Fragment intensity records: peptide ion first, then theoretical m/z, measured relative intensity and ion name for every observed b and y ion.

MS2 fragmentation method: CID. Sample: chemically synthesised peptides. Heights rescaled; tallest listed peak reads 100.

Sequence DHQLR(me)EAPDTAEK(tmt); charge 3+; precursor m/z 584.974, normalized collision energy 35
188.642 8 y1²⁺
253.093 15 b2
288.681 2 y3²⁺
332.680 3 b5²⁺
339.205 3 y4²⁺
376.276 19 y1
381.152 7 b3
397.201 9 b6²⁺
432.720 24 b7²⁺
445.245 39 y6²⁺
480.764 10 y7²⁺
481.246 15 b8²⁺
494.236 10 b4
505.318 63 y2
538.760 36 b9²⁺
545.285 11 y8²⁺
576.355 100 y3
589.283 2 b10²⁺
624.802 37 b11²⁺
630.343 9 y9²⁺
664.353 4 b5
677.403 25 y4
686.885 20 y10²⁺
689.323 17 b12²⁺
750.915 52 y11²⁺
792.430 7 y5
793.395 7 b6
864.432 29 b7
889.483 14 y6
961.485 1 b8
1076.512 2 b9

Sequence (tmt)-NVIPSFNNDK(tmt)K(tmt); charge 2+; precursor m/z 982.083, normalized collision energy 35
344.213 19 b1
376.276 3 y1
443.282 31 b2
556.366 47 b3
612.361 1 y6²⁺
653.418 1 b4
704.403 32 y8²⁺
733.534 52 y2
740.450 4 b5
760.945 6 y9²⁺
794.448 5 b10²⁺
848.561 4 y3
887.519 2 b6
962.604 5 y4
1001.562 4 b7
1076.646 6 y5
1115.605 1 b8
1223.715 3 y6
1230.632 37 b9
1310.747 3 y7
1407.800 100 y8
1520.884 11 y9
1587.890 2 b10
1619.952 4 y10

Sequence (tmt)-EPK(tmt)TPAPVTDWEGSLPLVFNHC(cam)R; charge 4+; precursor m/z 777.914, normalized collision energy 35
315.829 2 y7³⁺
335.150 3 y2
359.213 7 b1
367.164 2 y5²⁺
385.875 1 y9³⁺
407.265 2 b3²⁺
414.885 1 y10³⁺
416.698 4 y6²⁺
456.266 3 b2
457.789 9 b4²⁺
472.209 5 y3
473.240 16 y7²⁺
506.316 2 b5²⁺
521.766 43 y8²⁺
538.933 1 y13³⁺
541.834 27 b6²⁺
577.275 5 y14³⁺
578.308 8 y9²⁺
586.251 11 y4
590.361 6 b7²⁺
610.958 3 y15³⁺
621.824 7 y10²⁺
639.895 39 b8²⁺
643.981 5 y16³⁺
650.335 7 y11²⁺
676.332 7 y17³⁺
690.419 18 b9²⁺
700.011 7 y18³⁺
714.856 14 y12²⁺
732.362 9 y19³⁺
733.320 38 y5
747.932 67 b10²⁺
766.044 5 y20³⁺
807.896 11 y13²⁺
813.523 8 b3
832.388 23 y6
840.972 45 b11²⁺
865.409 5 y14²⁺
885.130 3 y21³⁺
905.493 25 b12²⁺
914.571 9 b4
915.933 7 y15²⁺
917.481 11 y22³⁺
925.502 6 b21³⁺
934.004 16 b13²⁺
945.472 8 y7
965.467 3 y16²⁺
977.520 46 b14²⁺
978.846 21 b22³⁺
1011.624 3 b5
1013.994 3 y17²⁺
1034.062 48 b15²⁺
1042.525 100 y8
1049.512 2 y18²⁺
1082.661 5 b6
1098.039 2 y19²⁺
1139.130 5 b17²⁺
1148.563 2 y20²⁺
1155.609 4 y9
1179.714 3 b7
1188.664 3 b18²⁺
1242.641 2 y10
1299.663 3 y11
1319.220 1 b20²⁺
1428.705 1 y12

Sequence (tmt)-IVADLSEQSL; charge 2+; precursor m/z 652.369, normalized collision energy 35
219.134 30 y2
343.254 13 b1
347.193 35 y3
442.323 22 b2
476.235 13 y4
513.360 17 b3
563.267 52 y5
628.387 17 b4
676.351 9 y6
741.471 100 b5
791.378 13 y7
828.503 61 b6
862.415 13 y8
957.545 91 b7
961.484 9 y9
1085.604 87 b8

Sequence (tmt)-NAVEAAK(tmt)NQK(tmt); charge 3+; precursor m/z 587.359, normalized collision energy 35
188.642 1 y1²⁺
344.213 15 b1
376.276 100 y1
415.250 22 b2
488.321 18 y4²⁺
504.334 21 y2
514.319 24 b3
523.840 27 y5²⁺
559.358 88 y6²⁺
571.850 75 b7²⁺
618.377 21 y3
623.880 25 y7²⁺
628.872 12 b8²⁺
643.361 25 b4
673.414 33 y8²⁺
692.901 15 b9²⁺
708.932 30 y9²⁺
714.398 10 b5
785.435 10 b6
975.635 3 y4
1046.672 4 y5

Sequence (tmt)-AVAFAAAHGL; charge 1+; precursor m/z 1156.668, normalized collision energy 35
400.276 6 b2
471.313 13 b3
618.381 25 b4
686.362 3 y7
689.418 41 b5
757.399 5 y8
760.456 69 b6
831.493 100 b7
856.468 4 y9
968.552 45 b8
1025.573 27 b9

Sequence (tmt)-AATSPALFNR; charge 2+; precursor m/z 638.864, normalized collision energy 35
289.162 16 y2
301.207 65 b1
359.206 10 y6²⁺
372.244 49 b2
402.722 41 y7²⁺
436.230 20 y3
473.292 45 b3
488.764 10 y9²⁺
549.314 16 y4
560.324 80 b4
620.352 73 y5
657.377 6 b5
717.404 71 y6
728.414 84 b6
804.436 71 y7
841.498 100 b7
905.484 82 y8
976.521 100 y9
988.567 69 b8
1102.609 94 b9

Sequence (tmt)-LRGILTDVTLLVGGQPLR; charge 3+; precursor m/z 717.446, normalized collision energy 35
278.692 1 b3²⁺
285.672 1 y5²⁺
288.203 1 y2
314.182 3 y6²⁺
343.254 6 b1
363.716 1 y7²⁺
385.256 7 y3
391.776 3 b5²⁺
442.300 4 b6²⁺
476.801 3 y9²⁺
499.813 23 b7²⁺
513.314 13 y4
527.324 3 y10²⁺
549.348 6 b8²⁺
556.377 4 b3
570.336 14 y5
576.859 9 y11²⁺
599.871 19 b9²⁺
627.357 100 y6
634.372 14 y12²⁺
656.414 47 b10²⁺
669.461 12 b4
684.896 31 y13²⁺
726.426 21 y7
741.438 6 y14²⁺
762.490 33 b12²⁺
782.545 5 b5
791.000 7 b13²⁺
797.980 4 y15²⁺
819.511 18 b14²⁺
826.491 3 y16²⁺
839.510 14 y8
883.593 17 b6
904.541 44 y17²⁺
932.067 5 b16²⁺
952.594 5 y9
988.609 46 b17²⁺
998.620 31 b7
1053.641 3 y10
1152.710 3 y11
1198.736 2 b9
1267.737 2 y12
1311.820 3 b10
1424.904 1 b11

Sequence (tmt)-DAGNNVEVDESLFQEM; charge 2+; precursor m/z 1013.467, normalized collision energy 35
345.197 6 b1
407.159 9 y3
554.228 21 y4
587.299 6 b4
667.312 9 y5
701.342 12 b5
754.344 15 y6
800.410 65 b6
883.387 15 y7
929.453 71 b7
998.414 38 y8
1028.521 100 b8
1097.482 26 y9
1143.548 18 b9
1226.525 56 y10
1272.591 41 b10
1325.593 3 y11
1359.623 21 b11
1439.636 3 y12
1472.707 56 b12
1619.775 41 b13
1681.737 3 y15
1747.834 9 b14